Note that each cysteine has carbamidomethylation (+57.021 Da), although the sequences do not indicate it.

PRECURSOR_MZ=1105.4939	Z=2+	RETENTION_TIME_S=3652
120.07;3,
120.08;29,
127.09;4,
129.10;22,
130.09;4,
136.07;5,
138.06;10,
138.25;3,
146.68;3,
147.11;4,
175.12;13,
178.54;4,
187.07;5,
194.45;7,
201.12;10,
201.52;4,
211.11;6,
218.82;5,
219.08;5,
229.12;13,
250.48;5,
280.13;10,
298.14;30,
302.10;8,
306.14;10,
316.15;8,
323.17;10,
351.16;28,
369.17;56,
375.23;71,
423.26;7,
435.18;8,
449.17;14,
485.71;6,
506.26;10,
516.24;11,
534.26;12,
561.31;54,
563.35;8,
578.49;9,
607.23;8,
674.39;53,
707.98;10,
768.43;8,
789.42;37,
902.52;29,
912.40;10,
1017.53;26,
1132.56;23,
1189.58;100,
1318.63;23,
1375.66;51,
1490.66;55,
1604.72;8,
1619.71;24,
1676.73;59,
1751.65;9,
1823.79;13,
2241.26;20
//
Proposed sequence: EVSAFGEDGEGDDLDLWTVR - 99%
Modified residues: none
Molecular formula: C95H140N24O37
Monoisotopic mass: 2208.9811 Da
Mass error: -3.6 ppm
Matched intensity: 78%
Backbone bonds with an ion: 17 of 19
Protein match: Stromal cell-derived factor 2-like protein 1 (SDF2L1, Q9HCN8)
Protein positions: 129-148
Taxon: Homo sapiens
Neutral mass: 2208.973 Da
Order taken from the database: E1-V2, T18-V19
Peak assignments:
| m/z | ion |
|---|---|
| 1189.58 | y10 |
| 375.23 | y3 |
| 1676.73 | y15 |
| 369.17 | b4-H2O |
| 1490.66 | y13 |
| 561.31 | y4 |
| 674.39 | y5 |
| 1375.66 | y12 |
| 789.42 | y6 |
| 298.14 | b3-H2O |
| 120.08 | immonium F |
| 902.52 | y7 |
| 1017.53 | y8 |
| 1619.71 | y14 |
| 1318.63 | y11 |
| 1132.56 | y9 |
| 449.17 | int. FGED |
| 175.12 | y1 |
| 1823.79 | y16 |
| 229.12 | b2 |
| 534.26 | b5 |
| 516.24 | b5-H2O |
| 201.12 | a2 |
| 506.26 | a5 |
| 306.14 | int. SAF |
| 912.40 | y16(2+) |
| 302.10 | int. GED |
| 316.15 | b3 |
| 211.11 | b2-H2O |
| 187.07 | int. GE |

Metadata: Origin (species): Homo sapiens. Fragmentation: HCD.